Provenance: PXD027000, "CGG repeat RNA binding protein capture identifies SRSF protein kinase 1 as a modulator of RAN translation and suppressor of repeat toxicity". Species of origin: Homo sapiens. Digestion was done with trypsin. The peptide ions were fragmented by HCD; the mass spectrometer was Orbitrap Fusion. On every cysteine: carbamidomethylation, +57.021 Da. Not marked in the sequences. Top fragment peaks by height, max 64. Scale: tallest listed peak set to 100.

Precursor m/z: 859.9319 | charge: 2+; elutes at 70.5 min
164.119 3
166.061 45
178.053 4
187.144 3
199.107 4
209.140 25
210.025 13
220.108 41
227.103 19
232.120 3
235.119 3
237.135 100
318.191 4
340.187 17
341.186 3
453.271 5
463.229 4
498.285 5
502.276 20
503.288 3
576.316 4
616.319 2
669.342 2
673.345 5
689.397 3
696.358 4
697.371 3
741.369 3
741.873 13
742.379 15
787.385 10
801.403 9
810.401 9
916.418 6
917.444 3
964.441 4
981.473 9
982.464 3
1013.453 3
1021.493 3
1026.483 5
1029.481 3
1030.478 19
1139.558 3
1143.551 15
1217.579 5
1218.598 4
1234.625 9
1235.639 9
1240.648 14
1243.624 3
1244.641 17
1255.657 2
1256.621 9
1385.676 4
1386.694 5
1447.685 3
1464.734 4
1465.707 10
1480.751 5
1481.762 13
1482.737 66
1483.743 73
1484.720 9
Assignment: VHPEIINENGNPSYK(+8)
Conf.: almost certain
Not ruled out: n/a
Molecular formula: C69[13C]6H115N19[15N]2O25; Monoisotopic mass: 1717.8515 Da; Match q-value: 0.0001; Protein: Thioredoxin domain-containing protein 12 (TXNDC12, O95881); Protein positions: 124-138; Measured neutral mass: 1717.849 Da; Residues the ladder does not order: P12-S13, Y14-K15
Matched peaks: 237.135 b2; 1483.743 y13 iso1; 1482.737 y13; 209.140 a2; 502.276 y4; 1030.478 y9; 227.103 int. PE; 340.187 int. PEI; 1143.551 y10; 742.379 y13^2 iso1; 741.873 y13^2; 787.385 y7; 1465.707 y13-17; 810.401 y14^2; 1256.621 y11; 801.403 y14-18^2; 916.418 y8; 1217.579 b11; 673.345 y6; 453.271 int. PEII; 463.229 b4; 318.191 y2; 1385.676 y12; 1464.734 y13-18; 696.358 int. PEIINE; 199.107 int. PE-28; 576.316 b5; 689.397 b6; 235.119 int. HP; 1013.453 y9-17; 616.319 y5